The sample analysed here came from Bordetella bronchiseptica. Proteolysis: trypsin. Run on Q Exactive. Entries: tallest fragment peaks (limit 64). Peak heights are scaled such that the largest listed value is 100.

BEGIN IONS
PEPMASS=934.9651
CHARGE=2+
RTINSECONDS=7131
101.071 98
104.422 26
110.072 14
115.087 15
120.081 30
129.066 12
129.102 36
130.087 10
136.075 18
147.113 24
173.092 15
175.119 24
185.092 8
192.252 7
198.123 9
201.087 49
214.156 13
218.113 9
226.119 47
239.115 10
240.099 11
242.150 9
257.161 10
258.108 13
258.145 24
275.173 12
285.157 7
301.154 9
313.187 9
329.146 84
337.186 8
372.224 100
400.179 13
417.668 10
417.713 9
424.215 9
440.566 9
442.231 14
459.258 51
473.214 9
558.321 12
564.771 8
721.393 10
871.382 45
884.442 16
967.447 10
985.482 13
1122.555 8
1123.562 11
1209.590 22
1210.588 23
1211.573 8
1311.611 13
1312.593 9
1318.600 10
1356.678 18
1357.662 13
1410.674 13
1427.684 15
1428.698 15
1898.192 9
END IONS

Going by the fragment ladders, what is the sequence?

At charge 2+, a precursor m/z of 934.9651 gives a neutral mass of 1867.916 Da.

y ions read from the C-terminal end; the starting point is water plus a proton (19.018):
y1 147.113: +128.095 = K
y2 275.173: +128.060 = Q
y3 372.224: +97.051 = P
y4 459.258: +87.034 = S
y5 558.321: +99.063 = V
y6 721.393: +163.072 = Y
y 1122.555: +401.162 = unidentified residues
y 1209.590: +87.035 = S
y 1356.678: +147.088 = F
From the last y ion up to MH+: 512.24 = unidentified residues

Start at 1.007 (a proton) and follow the b series from the N-terminus:
b2 201.087: +200.080 = a gap (could be A + E, in either order)
b3 329.146: +128.059 = Q
b4 442.231: +113.085 = L/I
b 884.442: +442.211 = unidentified residues
b 985.482: +101.040 = T
b 1311.611: +326.129 = maybe Y + Y
b 1410.674: +99.063 = V

Given the precursor mass, the b ion at 442.231 and the y ion at 1356.678 break bonds that are 71.02 apart: A
Given the precursor mass, the b ion at 884.442 and the y ion at 1122.555 break bonds that are 137.07 apart: H
Given the precursor mass, the b ion at 985.482 and the y ion at 721.393 break bonds that are 163.06 apart: Y

These steps get as far as [200.080]QLAFSHTYYVSPQK, leaving the gaps open. Each L may be isoleucine.

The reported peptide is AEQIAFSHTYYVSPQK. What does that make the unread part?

200.080 Da is AE, whose residues add up to 200.080.
Its calculated mass is 1867.910 Da, and the precursor gives 1867.916.

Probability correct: 99%
Fragment ions:
y1 +K: 147.113
y2 +Q: 275.173
y3 +P: 372.224
y4 +S: 459.258
y5 +V: 558.321
y6 +Y: 721.393
y9 +HTY: 1122.555
y10 +S: 1209.590
y11 +F: 1356.678
y12 +A: 1427.684
b2 +AE: 201.087
b3 +Q: 329.146
b4 +I: 442.231
b8: 884.442
b9 +T: 985.482
b11 +YY: 1311.611
b12 +V: 1410.674
y1-H2O: 129.102
y1-NH3: 130.087
y2-H2O: 257.161
y2-NH3: 258.145
b4-H2O: 424.215
b9-H2O: 967.447
a2: 173.092
a3: 301.154
internal-SP: 185.092
internal-PQ-CO: 198.123
internal-QI-CO: 214.156
internal-PQ: 226.119
internal-HT: 239.115
internal-EQ-H2O: 240.099
internal-QI: 242.150
internal-EQ: 258.108
internal-QIA: 313.187
internal-FSHT: 473.214
imm(Q): 101.071
imm(H): 110.072
imm(F): 120.081
imm(Y): 136.075
y9 M+1: 1123.562
y10 M+1: 1210.588
y12 M+1: 1428.698